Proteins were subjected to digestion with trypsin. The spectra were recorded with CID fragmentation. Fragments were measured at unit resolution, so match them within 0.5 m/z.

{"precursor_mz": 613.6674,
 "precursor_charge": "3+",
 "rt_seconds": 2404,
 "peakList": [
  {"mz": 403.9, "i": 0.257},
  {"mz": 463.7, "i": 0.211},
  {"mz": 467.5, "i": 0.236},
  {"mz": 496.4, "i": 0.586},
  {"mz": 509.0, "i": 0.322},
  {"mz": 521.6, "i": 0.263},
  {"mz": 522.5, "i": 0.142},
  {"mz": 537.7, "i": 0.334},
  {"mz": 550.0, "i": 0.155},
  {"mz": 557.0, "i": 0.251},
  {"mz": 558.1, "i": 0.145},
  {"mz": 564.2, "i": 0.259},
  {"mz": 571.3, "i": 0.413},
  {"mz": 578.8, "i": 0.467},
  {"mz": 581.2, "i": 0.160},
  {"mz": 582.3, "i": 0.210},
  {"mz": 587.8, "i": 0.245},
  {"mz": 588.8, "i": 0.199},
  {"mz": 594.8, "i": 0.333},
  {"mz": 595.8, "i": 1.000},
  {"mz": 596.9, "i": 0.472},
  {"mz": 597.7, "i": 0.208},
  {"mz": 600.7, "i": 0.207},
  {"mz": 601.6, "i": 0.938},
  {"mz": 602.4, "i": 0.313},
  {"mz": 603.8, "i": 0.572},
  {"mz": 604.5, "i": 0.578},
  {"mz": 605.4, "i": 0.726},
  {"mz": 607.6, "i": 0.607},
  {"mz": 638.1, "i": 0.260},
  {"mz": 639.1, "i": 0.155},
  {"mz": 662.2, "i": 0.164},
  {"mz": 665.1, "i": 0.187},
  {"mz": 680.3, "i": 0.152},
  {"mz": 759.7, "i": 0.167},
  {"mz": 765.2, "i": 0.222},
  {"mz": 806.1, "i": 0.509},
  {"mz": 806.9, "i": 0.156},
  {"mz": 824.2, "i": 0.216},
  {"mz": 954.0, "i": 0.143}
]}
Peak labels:
| m/z | ion |
|---|---|
| 496.4 | y11^2 |
| 564.2 | y6 |
| 578.8 | b13-H2O^2 |
| 587.8 | b13^2 |
| 662.2 | b7 |
Candidate: IPPPSAVVSGPTATTAASSK (good)
Monoisotopic mass: 1837.9785 Da
Bonds covered: 4 of 19
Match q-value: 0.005
Measured neutral mass: 1837.980 Da